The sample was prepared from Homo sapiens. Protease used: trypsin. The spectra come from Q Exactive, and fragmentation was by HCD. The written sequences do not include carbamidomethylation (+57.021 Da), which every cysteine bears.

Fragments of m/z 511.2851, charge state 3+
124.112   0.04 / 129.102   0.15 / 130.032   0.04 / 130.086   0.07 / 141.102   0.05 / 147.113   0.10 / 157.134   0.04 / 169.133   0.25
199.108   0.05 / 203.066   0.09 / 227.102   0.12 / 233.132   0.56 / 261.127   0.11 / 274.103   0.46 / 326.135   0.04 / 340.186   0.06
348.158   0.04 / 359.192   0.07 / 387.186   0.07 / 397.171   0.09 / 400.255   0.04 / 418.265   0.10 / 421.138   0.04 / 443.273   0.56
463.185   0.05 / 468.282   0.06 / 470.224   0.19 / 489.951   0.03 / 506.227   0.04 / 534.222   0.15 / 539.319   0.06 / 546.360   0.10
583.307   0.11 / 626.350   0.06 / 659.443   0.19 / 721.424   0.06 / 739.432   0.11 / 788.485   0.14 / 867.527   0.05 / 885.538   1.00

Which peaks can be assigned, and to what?
y_8 (885.538), y_8++ (443.273), a_2 (233.132), internal-SDA (274.103), y_6 (659.443), b_5-CH4SO (470.224), b_5 (534.222), y_1-H2O (129.102), y_7 (788.485), internal-PE (227.102), b_6-CH4SO (583.307), b_2 (261.127), y_5 (546.360), y_4 (418.265), y_1 (147.113), internal-SD (203.066), y_1-NH3 (130.086), internal-ISDA (387.186), internal-IPE (340.186), internal-PELKA (539.319), internal-PELKAS (626.350), internal-PELK (468.282), internal-PE-CO (199.108), b_4 (463.185), y_8-H2O (867.527), a_5 (506.227), b_3 (348.158), y_4-H2O (400.255), p-CH4SO+++ (489.951)

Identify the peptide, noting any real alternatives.
M[+15.9949]ISDAIPELKASIK (99%)